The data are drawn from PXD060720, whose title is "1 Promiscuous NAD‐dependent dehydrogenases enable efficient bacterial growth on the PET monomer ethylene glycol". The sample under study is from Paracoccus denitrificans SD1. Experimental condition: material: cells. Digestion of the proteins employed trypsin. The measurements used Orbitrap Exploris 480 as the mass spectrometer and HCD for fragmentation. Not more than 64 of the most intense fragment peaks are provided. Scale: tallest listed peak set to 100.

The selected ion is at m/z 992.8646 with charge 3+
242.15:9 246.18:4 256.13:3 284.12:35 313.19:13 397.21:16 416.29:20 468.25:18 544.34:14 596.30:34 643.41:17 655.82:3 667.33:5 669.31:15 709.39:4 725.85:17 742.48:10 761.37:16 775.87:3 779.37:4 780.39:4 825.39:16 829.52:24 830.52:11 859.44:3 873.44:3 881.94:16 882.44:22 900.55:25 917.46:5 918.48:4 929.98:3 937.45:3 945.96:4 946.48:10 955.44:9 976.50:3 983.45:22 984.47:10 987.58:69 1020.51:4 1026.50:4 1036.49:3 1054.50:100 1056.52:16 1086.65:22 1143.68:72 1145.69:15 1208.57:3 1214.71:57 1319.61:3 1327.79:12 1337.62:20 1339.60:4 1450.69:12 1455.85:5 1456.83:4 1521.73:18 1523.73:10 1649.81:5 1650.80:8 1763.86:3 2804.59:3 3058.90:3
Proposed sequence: VIEDHGGAGFAPGELAQLAGVSASVVQGLVK
How sure: 99%
Mods: none
Monoisotopic mass: 2975.5716 Da
Bonds covered: 19 of 30
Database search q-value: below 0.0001
Species: Paracoccus denitrificans
Precursor neutral mass: 2975.572 Da
Fragment matches:
1054.50  b11+
1143.68  y12+
987.58  y10+
1214.71  y13+
284.12  internal PGE
596.30  internal PGELAQ
900.55  y9+
829.52  y8+
882.44  b18++ M+1
983.45  b10+
1086.65  y11+
1337.62  b14+
416.29  y4+
468.25  internal PGELA
1521.73  b16+
643.41  y6+
725.85  b15++
761.37  b16++
825.39  b17++
397.21  internal PGEL
881.94  b18++
669.31  b14++
544.34  y5+
313.19  internal LAQ
1327.79  y14+
1450.69  b15+
742.48  y7+
242.15  internal QL
1649.81  b17+
1455.85  y15+
917.46  b19++
945.96  b20++
246.18  y2+
1026.50  a11+
779.37  b8+
1208.57  b13+
937.45  b20-NH3++
1319.61  b14-H2O+
1036.49  b11-H2O+
873.44  b18-NH3++